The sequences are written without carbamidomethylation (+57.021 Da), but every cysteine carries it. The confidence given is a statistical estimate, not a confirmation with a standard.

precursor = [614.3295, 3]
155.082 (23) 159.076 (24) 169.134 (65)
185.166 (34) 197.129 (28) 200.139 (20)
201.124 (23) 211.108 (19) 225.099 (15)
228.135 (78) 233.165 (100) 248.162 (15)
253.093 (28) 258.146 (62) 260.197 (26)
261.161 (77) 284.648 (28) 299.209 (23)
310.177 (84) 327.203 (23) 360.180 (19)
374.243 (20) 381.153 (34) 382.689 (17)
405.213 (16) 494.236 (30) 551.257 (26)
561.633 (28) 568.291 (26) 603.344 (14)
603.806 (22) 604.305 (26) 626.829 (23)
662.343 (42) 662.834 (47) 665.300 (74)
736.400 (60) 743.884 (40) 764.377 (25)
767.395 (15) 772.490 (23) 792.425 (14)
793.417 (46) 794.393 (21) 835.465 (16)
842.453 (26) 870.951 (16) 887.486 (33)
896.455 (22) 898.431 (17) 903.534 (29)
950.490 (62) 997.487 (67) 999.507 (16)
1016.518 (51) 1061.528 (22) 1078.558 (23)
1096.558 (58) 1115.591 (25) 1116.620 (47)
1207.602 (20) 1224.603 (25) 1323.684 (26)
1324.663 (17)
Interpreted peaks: 258.146 is b3 | 310.177 is y2 | 327.203 is int. VQV | 374.243 is int. IFI | 405.213 is b4 | 603.806 is y10-H2O++ | 604.305 is y10-NH3++ | 662.343 is y11++ | 767.395 is y6 | 792.425 is y13++ | 997.487 is y8 | 1078.558 is y9-H2O | 1096.558 is y9 | 1207.602 is y10-NH3 | 1224.603 is y10 | 1323.684 is y11
Hits: {"SGIFIVQVTEDKVDYK": 0.99}
PTMs: none
Precursor mass error: +2.6 ppm
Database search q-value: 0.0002
Precursor neutral mass: 1839.967 Da
Likely also present: DHQLGNVQDVFNNLTK [z=3] - 248.162 is y2 | 253.093 is b2 | 381.153 is b3 | 494.236 is b4 | 551.257 is b5 | 665.300 is b6 | 736.400 is y6 | 835.465 is y7

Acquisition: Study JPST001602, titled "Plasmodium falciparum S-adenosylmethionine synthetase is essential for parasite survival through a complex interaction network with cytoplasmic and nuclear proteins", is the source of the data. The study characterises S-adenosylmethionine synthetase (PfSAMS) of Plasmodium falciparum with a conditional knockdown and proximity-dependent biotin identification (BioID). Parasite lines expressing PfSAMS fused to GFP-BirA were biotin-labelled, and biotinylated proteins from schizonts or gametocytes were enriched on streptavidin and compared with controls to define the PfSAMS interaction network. Sample conditions: organism: Plasmodium falciparum; strain: NF54; extract: streptavidin pull-down of biotinylated proteins; method: nanoLC-MS/MS Orbitrap Exploris 480 DDA positive mode. The peptides come from proteins digested with trypsin. The experiment used HCD for fragmentation.